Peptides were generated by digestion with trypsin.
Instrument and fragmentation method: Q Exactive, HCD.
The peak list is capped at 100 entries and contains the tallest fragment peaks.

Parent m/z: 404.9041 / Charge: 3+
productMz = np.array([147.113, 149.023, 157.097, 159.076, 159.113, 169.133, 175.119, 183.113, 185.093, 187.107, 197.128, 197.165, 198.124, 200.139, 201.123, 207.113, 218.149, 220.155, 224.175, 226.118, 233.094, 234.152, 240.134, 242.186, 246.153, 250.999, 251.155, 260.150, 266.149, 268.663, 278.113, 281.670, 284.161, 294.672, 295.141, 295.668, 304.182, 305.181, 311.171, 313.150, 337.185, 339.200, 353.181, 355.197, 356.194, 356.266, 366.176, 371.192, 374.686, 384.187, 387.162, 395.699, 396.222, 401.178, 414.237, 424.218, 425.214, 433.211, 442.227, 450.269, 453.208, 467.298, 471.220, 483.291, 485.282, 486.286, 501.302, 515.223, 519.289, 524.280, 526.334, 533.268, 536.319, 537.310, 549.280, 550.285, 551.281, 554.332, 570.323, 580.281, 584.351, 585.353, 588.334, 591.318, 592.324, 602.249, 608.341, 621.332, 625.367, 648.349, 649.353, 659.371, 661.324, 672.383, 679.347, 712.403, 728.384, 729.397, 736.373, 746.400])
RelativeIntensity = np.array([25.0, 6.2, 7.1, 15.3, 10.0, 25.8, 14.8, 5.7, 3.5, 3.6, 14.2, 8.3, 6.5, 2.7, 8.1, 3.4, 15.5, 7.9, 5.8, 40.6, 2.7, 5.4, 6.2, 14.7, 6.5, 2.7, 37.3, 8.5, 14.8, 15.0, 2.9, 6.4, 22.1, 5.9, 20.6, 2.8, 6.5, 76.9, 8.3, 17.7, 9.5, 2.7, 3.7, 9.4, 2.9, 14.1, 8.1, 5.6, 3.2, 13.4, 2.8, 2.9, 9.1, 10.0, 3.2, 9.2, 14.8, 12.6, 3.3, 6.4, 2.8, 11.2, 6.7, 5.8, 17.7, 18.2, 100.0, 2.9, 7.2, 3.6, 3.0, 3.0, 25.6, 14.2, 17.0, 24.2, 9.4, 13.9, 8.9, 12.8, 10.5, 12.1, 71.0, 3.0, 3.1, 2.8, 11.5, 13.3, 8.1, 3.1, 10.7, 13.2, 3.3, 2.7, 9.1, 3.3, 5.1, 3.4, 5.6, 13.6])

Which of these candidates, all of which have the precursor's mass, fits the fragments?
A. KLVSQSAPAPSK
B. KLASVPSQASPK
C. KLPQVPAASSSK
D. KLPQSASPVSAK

Option D.

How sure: confident, 99%
Marked peaks:
- y1, 147.113
- internal SP-CO, 157.097
- internal SA, 159.076
- internal VS-CO, 159.113
- internal PV-CO, 169.133
- internal SP, 185.093
- internal VS, 187.107
- internal PV, 197.128
- internal PQ-CO, 198.124
- y2-H2O, 200.139
- y2-NH3, 201.123
- y2, 218.149
- b2-H2O, 224.175
- internal PQ, 226.118
- b4²⁺, 234.152
- b2, 242.186
- y5²⁺, 251.155
- internal SPV-H2O, 266.149
- b5-H2O²⁺, 268.663
- internal SPV, 284.161
- y6²⁺, 294.672
- internal PQS-H2O, 295.141
- b6-H2O²⁺, 304.182
- y3, 305.181
- internal PQS, 313.150
- internal LPQ, 339.200
- internal ASPV, 355.197
- internal SPVS, 371.192
- internal PQSA, 384.187
- b8-H2O²⁺, 396.222
- b4-NH3, 450.269
- b4, 467.298
- internal PQSAS, 471.220
- y5-H2O, 483.291
- y5, 501.302
- a5, 526.334
- b5-H2O, 536.319
- b5, 554.332
- y6-H2O, 570.323
- y6, 588.334
- b6-NH3, 608.341
- b6, 625.367
- y7, 659.371
- b7, 712.403
- y8, 746.400